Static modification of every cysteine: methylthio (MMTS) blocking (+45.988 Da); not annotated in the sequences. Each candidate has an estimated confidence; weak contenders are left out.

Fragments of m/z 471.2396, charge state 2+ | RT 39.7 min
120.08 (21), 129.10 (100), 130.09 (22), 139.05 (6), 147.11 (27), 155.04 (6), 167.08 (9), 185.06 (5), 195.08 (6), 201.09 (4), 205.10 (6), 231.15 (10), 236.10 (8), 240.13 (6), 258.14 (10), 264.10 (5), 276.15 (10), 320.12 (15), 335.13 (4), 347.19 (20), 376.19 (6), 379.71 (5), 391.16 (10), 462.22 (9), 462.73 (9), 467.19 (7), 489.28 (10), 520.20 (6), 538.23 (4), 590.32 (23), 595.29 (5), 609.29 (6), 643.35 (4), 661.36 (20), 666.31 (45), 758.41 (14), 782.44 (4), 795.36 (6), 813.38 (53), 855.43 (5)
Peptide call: KFGFDAEK (0.99)
Formula: C44H64N10O13
Calculated monoisotopic mass: 940.4654 Da
Explained intensity: 70%
Bond coverage: 7 of 7
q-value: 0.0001
From protein: Uncharacterized protein (AXG93_773s1860, A0A176WCI0)
Residues: 127-134
Protein's organism: Marchantia polymorpha
Precursor neutral mass: 940.465 Da
Stretches of unproven order: none
Marked peaks:
120.08 21 Imm-F
129.10 100 y1-H2O
130.09 22 y1-NH3
139.05 6 unassigned
147.11 27 y1
155.04 6 unassigned
167.08 9 unassigned
185.06 5 unassigned
195.08 6 unassigned
201.09 4 AE internal
205.10 6 FG internal
231.15 10 unassigned
236.10 8 unassigned
240.13 6 unassigned
258.14 10 y2-H2O
264.10 5 unassigned
276.15 10 y2
320.12 15 GFD internal
335.13 4 unassigned
347.19 20 y3
376.19 6 unassigned
379.71 5 unassigned
391.16 10 GFDA internal
462.22 9 y4
462.73 9 parent-NH3²⁺
467.19 7 FGFD internal
489.28 10 unassigned
520.20 6 unassigned
538.23 4 unassigned
590.32 23 unassigned
595.29 5 b5
609.29 6 y5
643.35 4 unassigned
661.36 20 unassigned
666.31 45 y6
758.41 14 unassigned
782.44 4 unassigned
795.36 6 b7
813.38 53 y7
855.43 5 unassigned

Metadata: Taxonomy: Marchantia polymorpha. Enzymatic digestion was performed using trypsin. Fragmentation was carried out by HCD, with Orbitrap Exploris 480 as the instrument.